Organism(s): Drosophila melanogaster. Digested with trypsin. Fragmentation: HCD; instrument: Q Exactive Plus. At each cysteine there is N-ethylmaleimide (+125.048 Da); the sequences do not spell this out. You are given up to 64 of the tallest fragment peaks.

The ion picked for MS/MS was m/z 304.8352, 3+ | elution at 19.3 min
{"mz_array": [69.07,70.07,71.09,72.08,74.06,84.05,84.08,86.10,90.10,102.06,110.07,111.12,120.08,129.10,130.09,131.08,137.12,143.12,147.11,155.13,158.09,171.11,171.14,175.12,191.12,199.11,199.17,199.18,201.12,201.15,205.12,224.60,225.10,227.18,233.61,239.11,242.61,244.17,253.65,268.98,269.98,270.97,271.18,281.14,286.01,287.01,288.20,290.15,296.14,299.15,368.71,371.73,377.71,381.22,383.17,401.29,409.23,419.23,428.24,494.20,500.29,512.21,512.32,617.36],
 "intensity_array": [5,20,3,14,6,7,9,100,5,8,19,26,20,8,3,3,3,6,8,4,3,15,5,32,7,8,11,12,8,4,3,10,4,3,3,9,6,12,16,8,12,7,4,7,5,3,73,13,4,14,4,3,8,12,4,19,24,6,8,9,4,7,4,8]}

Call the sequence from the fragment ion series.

Precursor (3+) at m/z 304.8352: neutral mass 911.484 Da.

The y series is read from the C-terminus and starts from water plus a proton (19.018):
y1 175.12: +156.10 = R
y2 288.20: +113.08 = L/I
y3 401.29: +113.09 = L/I
y5 617.36: +216.07 = a gap (could be D + T, or E + S, in either order)
Delta mass, final y ion to intact peptide (MH+): 295.13 = unidentified residues

In the b series, reading runs from the N-terminus and begins at a proton (1.007):
b ion 296.14: +295.13 = unidentified residues
b ion 383.17: +87.03 = S
b ion 512.21: +129.04 = E
Gap between the last b ion and the whole peptide (MH+, less water): 382.27 = unidentified residues

Result: [295.13]SELLR, incomplete where a mass is shown. Any L could be I.

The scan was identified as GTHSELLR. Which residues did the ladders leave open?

- GTH: calculated 295.128, observed 295.13
The peptide's calculated mass is 911.482 Da.

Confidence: near certain, 99%
Marked peaks:
74.06	T immonium
84.05	E-H2O immonium
86.10	L/I immonium
102.06	E immonium
110.07	H immonium
131.08	a2+
158.09	y1-NH3+
175.12	y1+
199.18	int(LL-CO)
201.15	y3++
225.10	int(HS)
227.18	int(LL)
239.11	int(TH)
271.18	y2-NH3+
288.20	y2+
296.14	b3+
368.71	y6-H2O++
377.71	y6++
383.17	b4+
401.29	y3+
419.23	y7-H2O++
428.24	y7++
494.20	b5-H2O+
512.21	b5+
512.32	y4-H2O+
617.36	y5+